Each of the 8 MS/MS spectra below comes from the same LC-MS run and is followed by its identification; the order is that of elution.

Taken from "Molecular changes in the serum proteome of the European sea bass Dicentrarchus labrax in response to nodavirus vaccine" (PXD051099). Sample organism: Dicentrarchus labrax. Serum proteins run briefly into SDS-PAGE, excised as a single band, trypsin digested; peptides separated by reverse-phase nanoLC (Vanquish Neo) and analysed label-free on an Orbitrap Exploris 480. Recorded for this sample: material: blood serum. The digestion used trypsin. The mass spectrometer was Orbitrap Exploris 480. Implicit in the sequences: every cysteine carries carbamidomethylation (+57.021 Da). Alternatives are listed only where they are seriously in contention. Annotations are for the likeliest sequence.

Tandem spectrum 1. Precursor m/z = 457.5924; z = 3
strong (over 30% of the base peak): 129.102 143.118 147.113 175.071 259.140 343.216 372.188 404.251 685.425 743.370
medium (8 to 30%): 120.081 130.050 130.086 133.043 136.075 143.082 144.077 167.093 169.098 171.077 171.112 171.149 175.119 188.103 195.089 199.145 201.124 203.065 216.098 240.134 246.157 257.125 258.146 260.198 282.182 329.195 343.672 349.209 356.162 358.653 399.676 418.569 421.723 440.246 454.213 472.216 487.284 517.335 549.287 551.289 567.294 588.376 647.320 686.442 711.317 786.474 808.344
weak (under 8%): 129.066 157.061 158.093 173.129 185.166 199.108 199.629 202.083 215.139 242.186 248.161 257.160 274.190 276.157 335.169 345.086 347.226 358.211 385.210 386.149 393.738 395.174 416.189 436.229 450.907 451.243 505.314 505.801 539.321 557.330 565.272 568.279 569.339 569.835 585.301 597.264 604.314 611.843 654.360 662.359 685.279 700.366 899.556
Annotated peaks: 147.113 y1+, 276.157 y2+, 404.251 y3+, 517.335 y4+, 588.376 y5+, 685.425 y6+, 343.216 y6++, 786.474 y7+, 393.738 y7++, 899.556 y8+, 216.098 b2+, 472.216 b4+, 585.301 b5+, 129.102 y1-H2O+, 130.086 y1-NH3+, 258.146 y2-H2O+, 505.801 y9-NH3++, 569.339 y10-H2O++, 567.294 b5-H2O+, 568.279 b5-NH3+, 604.314 b11-NH3++, 188.103 a2+, 282.182 PAI internal, 539.321 PAIKE internal, 569.835 y10-H2O++ iso1
Matches:
  NTQQLTPAIKEK (0.99)
Calculated mass: 1369.7565 Da
Matched intensity: 35%

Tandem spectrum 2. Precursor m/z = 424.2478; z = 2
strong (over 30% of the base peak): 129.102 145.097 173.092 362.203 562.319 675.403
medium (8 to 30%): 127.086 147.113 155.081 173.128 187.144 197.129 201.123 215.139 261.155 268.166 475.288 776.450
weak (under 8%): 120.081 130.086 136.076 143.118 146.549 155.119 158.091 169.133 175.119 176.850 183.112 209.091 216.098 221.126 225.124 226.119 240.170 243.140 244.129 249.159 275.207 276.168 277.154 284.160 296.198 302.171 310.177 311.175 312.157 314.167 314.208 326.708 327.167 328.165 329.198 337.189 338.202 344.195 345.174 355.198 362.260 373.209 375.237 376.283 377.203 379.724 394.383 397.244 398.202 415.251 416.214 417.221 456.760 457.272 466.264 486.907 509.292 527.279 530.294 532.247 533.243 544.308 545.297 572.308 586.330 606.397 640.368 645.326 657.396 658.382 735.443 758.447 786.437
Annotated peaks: 147.113 y1+, 261.155 y2+, 362.203 y3+, 475.288 y4+, 562.319 y5+, 675.403 y6+, 338.202 y6++, 776.450 y7+, 173.092 b2+, 373.209 b4+, 129.102 y1-H2O+, 130.086 y1-NH3+, 244.129 y2-NH3+, 344.195 y3-H2O+, 345.174 y3-NH3+, 457.272 y4-H2O+, 544.308 y5-H2O+, 545.297 y5-NH3+, 657.396 y6-H2O+, 658.382 y6-NH3+, 329.198 y6-H2O++, 758.447 y7-H2O+, 379.724 y7-H2O++, 155.081 b2-H2O+, 268.166 b3-H2O+, 355.198 b4-H2O+, 145.097 a2+, 173.128 LS-CO internal, 183.112 LS-H2O internal, 187.144 TL-CO internal, 197.129 TL-H2O internal, 201.123 LS internal, 215.139 TL internal, 216.098 TN internal, 284.160 TLS-H2O internal, 296.198 LSI-H2O internal, 302.171 TLS internal, 314.208 LSI internal, 416.214 SITN internal
Matches:
  ATLSITNK (0.99)
Calculated mass: 846.4811 Da
Matched intensity: 81%

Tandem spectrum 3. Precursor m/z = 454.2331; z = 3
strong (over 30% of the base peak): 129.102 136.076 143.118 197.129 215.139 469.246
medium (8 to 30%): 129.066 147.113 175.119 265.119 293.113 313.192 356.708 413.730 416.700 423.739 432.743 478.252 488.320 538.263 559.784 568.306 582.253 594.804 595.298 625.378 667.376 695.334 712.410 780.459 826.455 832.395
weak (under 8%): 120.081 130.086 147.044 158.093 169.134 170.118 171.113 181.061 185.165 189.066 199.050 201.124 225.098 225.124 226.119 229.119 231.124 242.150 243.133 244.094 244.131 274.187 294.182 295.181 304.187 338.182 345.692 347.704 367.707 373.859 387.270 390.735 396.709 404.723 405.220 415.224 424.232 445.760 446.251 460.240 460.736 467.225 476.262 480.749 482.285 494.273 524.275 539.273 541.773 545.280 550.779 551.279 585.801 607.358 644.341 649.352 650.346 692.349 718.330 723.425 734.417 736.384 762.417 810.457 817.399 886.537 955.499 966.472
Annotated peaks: 175.119 y1+, 274.187 y2+, 387.270 y3+, 488.320 y4+, 625.378 y5+, 313.192 y5++, 712.410 y6+, 356.708 y6++, 826.455 y7+, 413.730 y7++, 955.499 y8+, 478.252 y8++, 559.784 y9++, 243.133 b2+, 158.093 y1-NH3+, 304.187 y5-H2O++, 347.704 y6-H2O++, 404.723 y7-H2O++, 405.220 y7-NH3++, 469.246 y8-H2O++, 550.779 y9-H2O++, 225.124 b2-H2O+, 215.139 a2+, 225.098 SH internal, 244.094 EN internal, 265.119 YE-CO internal, 293.113 YE internal, 136.076 imm(Y)
Matches:
  EIYENSHTLVR (0.99)
Calculated mass: 1359.6783 Da
Matched intensity: 46%
Likely interfering peptide: AVIDKHIDEYR (3+, m/z 453.57): 171.113 b2+, 338.182 y2+, 467.225 y3+, 582.253 y4+, 695.334 y5+, 832.395 y6+

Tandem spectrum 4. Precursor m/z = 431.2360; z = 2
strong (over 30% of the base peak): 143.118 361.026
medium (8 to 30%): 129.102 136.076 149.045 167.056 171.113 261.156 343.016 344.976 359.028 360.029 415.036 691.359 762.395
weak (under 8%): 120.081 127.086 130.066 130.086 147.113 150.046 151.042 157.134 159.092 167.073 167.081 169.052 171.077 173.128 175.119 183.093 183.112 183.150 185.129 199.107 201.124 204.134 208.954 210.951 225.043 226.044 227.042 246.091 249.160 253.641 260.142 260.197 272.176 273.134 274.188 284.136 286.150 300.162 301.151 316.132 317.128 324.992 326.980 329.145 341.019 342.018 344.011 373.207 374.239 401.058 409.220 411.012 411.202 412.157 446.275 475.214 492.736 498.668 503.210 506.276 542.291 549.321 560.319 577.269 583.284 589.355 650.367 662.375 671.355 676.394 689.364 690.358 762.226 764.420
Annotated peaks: 147.113 y1+, 260.197 y2+, 446.275 y3+, 560.319 y4+, 691.359 y5+, 762.395 y6+, 171.113 b2+, 129.102 y1-H2O+, 130.086 y1-NH3+, 143.118 a2+, 159.092 imm(W)
Matches:
  VAMNWLK (0.99)
Calculated mass: 860.4578 Da
Matched intensity: 20%

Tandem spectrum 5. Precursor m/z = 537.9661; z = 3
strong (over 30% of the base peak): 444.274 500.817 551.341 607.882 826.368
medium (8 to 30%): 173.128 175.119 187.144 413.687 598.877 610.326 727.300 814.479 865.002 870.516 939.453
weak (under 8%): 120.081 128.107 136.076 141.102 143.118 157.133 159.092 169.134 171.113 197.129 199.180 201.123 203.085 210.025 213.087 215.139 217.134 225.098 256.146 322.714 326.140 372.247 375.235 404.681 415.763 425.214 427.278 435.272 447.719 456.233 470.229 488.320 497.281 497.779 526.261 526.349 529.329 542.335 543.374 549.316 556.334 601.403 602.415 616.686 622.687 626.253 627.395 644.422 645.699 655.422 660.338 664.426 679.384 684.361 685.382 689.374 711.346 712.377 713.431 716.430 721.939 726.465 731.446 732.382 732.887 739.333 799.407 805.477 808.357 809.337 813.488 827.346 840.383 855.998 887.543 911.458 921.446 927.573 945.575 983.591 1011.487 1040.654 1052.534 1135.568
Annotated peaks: 175.119 y1+, 375.235 y3+, 488.320 y4+, 601.403 y5+, 716.430 y6+, 813.488 y7+, 435.272 b4+, 549.316 b5+, 712.377 b6+, 799.407 b7+, 1011.487 b9+, 610.326 b11-H2O++, 157.133 a2+, 136.076 imm(Y)
Matches:
  AILHNYSPDLITVR (0.90)
Calculated mass: 1610.8780 Da
Matched intensity: 9%

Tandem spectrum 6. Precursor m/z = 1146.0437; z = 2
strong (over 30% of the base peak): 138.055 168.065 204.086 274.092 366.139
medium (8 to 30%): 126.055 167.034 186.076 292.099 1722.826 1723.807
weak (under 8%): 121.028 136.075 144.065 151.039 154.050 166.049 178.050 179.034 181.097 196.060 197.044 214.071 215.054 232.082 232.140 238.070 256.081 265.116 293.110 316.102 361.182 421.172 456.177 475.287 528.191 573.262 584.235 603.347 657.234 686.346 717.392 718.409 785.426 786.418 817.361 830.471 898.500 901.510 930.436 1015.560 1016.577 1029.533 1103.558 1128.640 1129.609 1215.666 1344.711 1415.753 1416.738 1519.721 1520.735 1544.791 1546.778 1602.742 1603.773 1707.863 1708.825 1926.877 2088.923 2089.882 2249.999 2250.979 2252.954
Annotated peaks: 475.287 y4+, 603.347 y6+, 717.392 y7+, 830.471 y8+, 901.510 y9+, 1015.560 y10+, 1128.640 y11+, 1215.666 y12+, 1344.711 y13+, 1415.753 y14+, 1544.791 y15+, 1707.863 y16+, 293.110 b2+, 456.177 b3+, 584.235 b4+, 265.116 a2+, 136.075 imm(Y)
Matches:
  YEYQYEAESLNAINGASQLK (0.90)
Calculated mass: 2290.0754 Da
Matched intensity: 9%

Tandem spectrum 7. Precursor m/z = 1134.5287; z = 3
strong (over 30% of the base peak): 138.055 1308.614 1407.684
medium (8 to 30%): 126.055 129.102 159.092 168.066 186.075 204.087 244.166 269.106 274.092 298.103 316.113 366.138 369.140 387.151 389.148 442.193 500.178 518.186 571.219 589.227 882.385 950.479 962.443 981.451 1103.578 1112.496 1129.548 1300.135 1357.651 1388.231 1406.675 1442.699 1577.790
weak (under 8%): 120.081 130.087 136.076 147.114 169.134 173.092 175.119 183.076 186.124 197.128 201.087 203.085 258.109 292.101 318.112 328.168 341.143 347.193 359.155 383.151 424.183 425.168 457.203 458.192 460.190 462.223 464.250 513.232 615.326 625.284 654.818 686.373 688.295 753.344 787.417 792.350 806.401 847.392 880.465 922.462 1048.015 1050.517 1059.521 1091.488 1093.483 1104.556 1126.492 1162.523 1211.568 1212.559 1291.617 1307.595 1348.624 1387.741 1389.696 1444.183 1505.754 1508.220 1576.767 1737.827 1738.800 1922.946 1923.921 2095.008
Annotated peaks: 147.114 y1+, 347.193 y3+, 462.223 y4+, 625.284 y5+, 753.344 y6+, 882.385 y7+, 981.451 y8+, 1112.496 y9+, 1211.568 y10+, 1308.614 y11+, 654.818 y11++, 1407.684 y12+, 1577.790 y14+, 1737.827 y15+, 1922.946 y17+, 2095.008 y19+, 1048.015 y19++, 1129.548 y20++, 1300.135 y24++, 1357.651 y25++, 1442.699 y27++, 1508.220 y28++, 201.087 b2+, 316.113 b3+, 387.151 b4+, 518.186 b5+, 589.227 b6+, 688.295 b7+, 129.102 y1-H2O+, 130.087 y1-NH3+, 1291.617 y24-NH3++, 1348.624 y25-H2O++, 183.076 b2-H2O+, 298.103 b3-H2O+, 369.140 b4-H2O+, 500.178 b5-H2O+, 571.219 b6-H2O+, 1126.492 b12-H2O+, 173.092 a2+, 359.155 a4+, 169.134 VP-CO internal, 186.124 GK internal, 197.128 VP internal, 203.085 AM internal, 258.109 EQ internal, 318.112 DAM internal, 328.168 PVM internal, 389.148 ADAM internal, 136.076 imm(Y)
Matches:
  EADAMAVDGGQVYTAGKCGLVPVMVEQYDEAK (0.99)
Calculated mass: 3400.5625 Da
Matched intensity: 59%

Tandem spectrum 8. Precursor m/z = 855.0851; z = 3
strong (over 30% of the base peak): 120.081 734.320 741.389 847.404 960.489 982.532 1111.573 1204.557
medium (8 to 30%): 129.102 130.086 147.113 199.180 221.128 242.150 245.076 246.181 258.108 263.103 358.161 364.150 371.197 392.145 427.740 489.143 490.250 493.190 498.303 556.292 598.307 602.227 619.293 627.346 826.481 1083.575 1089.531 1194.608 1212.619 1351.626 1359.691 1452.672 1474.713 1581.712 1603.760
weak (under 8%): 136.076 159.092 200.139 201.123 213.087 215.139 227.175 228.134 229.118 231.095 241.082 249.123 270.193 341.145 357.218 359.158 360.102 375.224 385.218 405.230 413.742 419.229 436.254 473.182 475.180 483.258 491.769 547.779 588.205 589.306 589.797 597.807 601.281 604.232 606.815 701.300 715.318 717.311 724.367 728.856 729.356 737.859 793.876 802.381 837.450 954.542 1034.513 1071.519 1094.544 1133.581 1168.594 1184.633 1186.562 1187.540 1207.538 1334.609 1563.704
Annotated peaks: 147.113 y1+, 246.181 y2+, 375.224 y3+, 490.250 y4+, 619.293 y5+, 734.320 y6+, 847.404 y7+, 960.489 y8+, 1089.531 y9+, 1204.557 y10+, 1351.626 y11+, 1452.672 y12+, 1581.712 y13+, 270.193 b2+, 385.218 b3+, 498.303 b4+, 627.346 b5+, 741.389 b6+, 371.197 b6++, 427.740 b7++, 982.532 b8+, 491.769 b8++, 1111.573 b9+, 556.292 b9++, 1212.619 b10+, 606.815 b10++, 1359.691 b11+, 1474.713 b12+, 737.859 b12++, 1603.760 b13+, 802.381 b13++, 129.102 y1-H2O+, 130.086 y1-NH3+, 601.281 y5-H2O+, 1071.519 y9-H2O+, 1187.540 y10-NH3+, 1334.609 y11-NH3+, 1563.704 y13-H2O+, 724.367 b6-NH3+, 837.450 b7-NH3+, 419.229 b7-NH3++, 483.258 b8-NH3++, 1094.544 b9-NH3+, 547.779 b9-NH3++, 1194.608 b10-H2O+, 597.807 b10-H2O++, 728.856 b12-H2O++, 793.876 b13-NH3++, 954.542 a8+, 1083.575 a9+, 1184.633 a10+, 199.180 II-CO internal, 200.139 NL-CO internal, 201.123 DI-CO internal, 221.128 TF-CO internal, 227.175 II internal, 228.134 NL internal, 229.118 DI internal, 242.150 LQ internal, 245.076 DE internal, 249.123 TF internal, 258.108 QE internal, 263.103 FD internal, 341.145 QET-H2O internal, 358.161 DIE internal, 359.158 QET internal, 360.102 DED internal, 364.150 TFD internal, 392.145 FDE internal, 489.143 DEDE internal, 493.190 ETFD internal, 120.081 imm(F), 598.307 b10-H2O++ iso1, 729.356 b12-H2O++ iso1
Matches:
  LRDIENLQETFDEIIDEDEVK (0.99)
Calculated mass: 2562.2337 Da
Matched intensity: 88%